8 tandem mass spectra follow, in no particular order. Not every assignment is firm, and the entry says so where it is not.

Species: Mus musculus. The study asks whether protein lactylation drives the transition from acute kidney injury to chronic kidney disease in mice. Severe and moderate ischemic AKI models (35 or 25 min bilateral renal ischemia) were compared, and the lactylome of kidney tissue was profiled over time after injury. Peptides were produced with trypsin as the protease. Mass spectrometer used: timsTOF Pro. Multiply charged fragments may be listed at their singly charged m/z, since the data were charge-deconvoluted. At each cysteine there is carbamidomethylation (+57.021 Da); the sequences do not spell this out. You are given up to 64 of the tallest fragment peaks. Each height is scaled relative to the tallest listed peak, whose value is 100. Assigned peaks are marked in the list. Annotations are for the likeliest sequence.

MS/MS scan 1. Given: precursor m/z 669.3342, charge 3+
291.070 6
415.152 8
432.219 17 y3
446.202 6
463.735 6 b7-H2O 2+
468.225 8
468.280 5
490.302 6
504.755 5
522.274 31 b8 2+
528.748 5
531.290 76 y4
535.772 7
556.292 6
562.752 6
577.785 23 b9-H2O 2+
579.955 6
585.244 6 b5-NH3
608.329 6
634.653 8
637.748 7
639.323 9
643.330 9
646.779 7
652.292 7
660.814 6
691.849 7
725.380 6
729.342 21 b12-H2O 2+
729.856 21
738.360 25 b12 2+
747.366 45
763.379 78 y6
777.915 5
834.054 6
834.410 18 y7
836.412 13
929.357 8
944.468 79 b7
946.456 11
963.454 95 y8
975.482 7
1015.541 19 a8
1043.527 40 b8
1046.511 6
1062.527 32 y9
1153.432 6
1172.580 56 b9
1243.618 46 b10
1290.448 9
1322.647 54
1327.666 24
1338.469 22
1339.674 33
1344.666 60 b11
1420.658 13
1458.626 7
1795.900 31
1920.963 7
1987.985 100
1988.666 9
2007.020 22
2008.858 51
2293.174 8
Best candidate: SKEEQQK(+86.04)VEATMVEQR
Assignment confidence: 40%

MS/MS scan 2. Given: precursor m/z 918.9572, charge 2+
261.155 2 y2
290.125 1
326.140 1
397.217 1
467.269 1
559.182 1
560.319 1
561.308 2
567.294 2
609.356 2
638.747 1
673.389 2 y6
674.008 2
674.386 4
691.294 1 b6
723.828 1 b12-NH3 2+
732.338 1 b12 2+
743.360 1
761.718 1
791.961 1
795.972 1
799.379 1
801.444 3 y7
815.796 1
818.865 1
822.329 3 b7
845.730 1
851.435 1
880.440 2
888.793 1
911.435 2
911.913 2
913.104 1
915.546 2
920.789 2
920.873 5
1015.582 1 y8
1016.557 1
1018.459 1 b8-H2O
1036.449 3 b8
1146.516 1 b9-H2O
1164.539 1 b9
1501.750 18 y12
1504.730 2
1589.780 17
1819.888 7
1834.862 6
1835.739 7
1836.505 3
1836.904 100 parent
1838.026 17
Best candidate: TFSPEEMK(+86.04)QLDALNK
Assignment confidence: 90%
Modifications: hydroxyisobutyrylation on K8
Elemental formula: C80H129N19O28S
Theoretical neutral mass: 1835.8975 Da
Error: +1.3 ppm
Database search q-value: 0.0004
Residues the ladder does not order: T1-S3, P4-E6, L10-A12, N14-K15

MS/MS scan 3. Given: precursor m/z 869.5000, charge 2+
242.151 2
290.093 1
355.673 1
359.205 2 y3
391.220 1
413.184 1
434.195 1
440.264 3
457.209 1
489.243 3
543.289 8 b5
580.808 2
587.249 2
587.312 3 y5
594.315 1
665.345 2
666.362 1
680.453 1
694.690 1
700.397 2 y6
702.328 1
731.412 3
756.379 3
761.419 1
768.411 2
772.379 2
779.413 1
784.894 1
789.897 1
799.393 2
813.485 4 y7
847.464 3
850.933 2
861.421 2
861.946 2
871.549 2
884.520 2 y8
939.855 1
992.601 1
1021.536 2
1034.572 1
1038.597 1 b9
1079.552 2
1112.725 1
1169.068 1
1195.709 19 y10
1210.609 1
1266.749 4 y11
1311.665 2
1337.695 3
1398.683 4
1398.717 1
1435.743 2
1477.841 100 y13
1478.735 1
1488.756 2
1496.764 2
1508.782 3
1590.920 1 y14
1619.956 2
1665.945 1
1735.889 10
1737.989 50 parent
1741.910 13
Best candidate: FLPNAPK(+86.04)ALIVEPSR
Assignment confidence: 90%
Modifications: hydroxyisobutyrylation on K7
Elemental formula: C81H132N20O22
Theoretical neutral mass: 1736.9825 Da
Error: +1.7 ppm
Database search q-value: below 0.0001
Residues the ladder does not order: P3-N4, P6-K7, V11-E12, P13-R15

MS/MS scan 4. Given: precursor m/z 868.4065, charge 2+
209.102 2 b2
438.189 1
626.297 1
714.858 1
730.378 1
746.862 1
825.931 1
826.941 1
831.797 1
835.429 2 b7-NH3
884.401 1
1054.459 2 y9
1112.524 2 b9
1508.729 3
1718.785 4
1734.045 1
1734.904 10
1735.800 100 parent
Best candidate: HAMK(+86.04)QAVMEMMSQK
Assignment confidence: 35%

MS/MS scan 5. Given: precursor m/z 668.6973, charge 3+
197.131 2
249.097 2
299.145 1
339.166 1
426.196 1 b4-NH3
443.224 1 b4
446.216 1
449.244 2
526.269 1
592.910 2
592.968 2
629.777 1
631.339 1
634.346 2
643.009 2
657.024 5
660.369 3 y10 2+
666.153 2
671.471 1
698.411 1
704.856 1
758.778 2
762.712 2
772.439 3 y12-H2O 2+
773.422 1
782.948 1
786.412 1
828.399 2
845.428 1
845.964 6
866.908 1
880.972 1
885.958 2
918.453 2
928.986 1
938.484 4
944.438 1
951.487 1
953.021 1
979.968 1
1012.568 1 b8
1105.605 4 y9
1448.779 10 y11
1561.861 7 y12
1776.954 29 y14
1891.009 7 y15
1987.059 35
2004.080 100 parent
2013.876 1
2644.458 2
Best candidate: LNSQIEK(+86.04)LEHEISHLK
Assignment confidence: 40%

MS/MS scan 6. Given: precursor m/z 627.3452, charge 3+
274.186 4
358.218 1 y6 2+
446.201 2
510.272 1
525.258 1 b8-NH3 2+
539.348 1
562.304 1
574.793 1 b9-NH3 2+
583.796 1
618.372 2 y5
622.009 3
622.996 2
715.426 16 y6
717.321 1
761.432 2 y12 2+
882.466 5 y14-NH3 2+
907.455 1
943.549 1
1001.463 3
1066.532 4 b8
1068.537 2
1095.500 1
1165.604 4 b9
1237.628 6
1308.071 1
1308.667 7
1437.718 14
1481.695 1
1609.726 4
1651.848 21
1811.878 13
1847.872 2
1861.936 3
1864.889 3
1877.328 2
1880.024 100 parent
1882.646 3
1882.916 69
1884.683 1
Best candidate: VMQHK(+86.04)NIEVPFKPAR
Assignment confidence: 40%

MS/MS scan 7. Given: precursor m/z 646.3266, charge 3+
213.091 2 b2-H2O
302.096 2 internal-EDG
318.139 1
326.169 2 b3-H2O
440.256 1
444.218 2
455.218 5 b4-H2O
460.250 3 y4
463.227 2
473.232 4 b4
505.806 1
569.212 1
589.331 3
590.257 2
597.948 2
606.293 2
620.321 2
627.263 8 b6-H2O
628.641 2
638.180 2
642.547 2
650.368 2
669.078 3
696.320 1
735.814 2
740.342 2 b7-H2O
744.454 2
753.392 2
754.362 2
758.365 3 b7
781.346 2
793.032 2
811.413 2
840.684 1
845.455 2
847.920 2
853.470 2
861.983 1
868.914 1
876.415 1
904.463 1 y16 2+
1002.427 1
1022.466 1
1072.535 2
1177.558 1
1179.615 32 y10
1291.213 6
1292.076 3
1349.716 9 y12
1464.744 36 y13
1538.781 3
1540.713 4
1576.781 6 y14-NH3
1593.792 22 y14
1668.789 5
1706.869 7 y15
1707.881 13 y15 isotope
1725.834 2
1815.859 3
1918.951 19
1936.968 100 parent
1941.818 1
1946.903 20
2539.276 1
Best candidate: ETLEDGLPVHDGK(+86.04)GDIR
Assignment confidence: 40%

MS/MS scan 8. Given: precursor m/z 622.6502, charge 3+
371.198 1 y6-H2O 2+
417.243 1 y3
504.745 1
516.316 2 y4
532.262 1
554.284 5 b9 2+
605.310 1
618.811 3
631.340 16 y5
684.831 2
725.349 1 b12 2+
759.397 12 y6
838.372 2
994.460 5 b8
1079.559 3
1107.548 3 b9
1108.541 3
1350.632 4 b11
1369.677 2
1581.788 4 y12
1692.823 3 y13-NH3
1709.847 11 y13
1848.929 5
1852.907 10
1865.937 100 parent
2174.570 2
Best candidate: GVQK(+86.04)HQDDLQDVIER
Assignment confidence: 85%
Modifications: hydroxyisobutyrylation on K4
Elemental formula: C78H128N24O29
Theoretical neutral mass: 1864.9279 Da
Error: +0.5 ppm
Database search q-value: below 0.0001
Residues the ladder does not order: G1-V2, K4-D8, I13-R15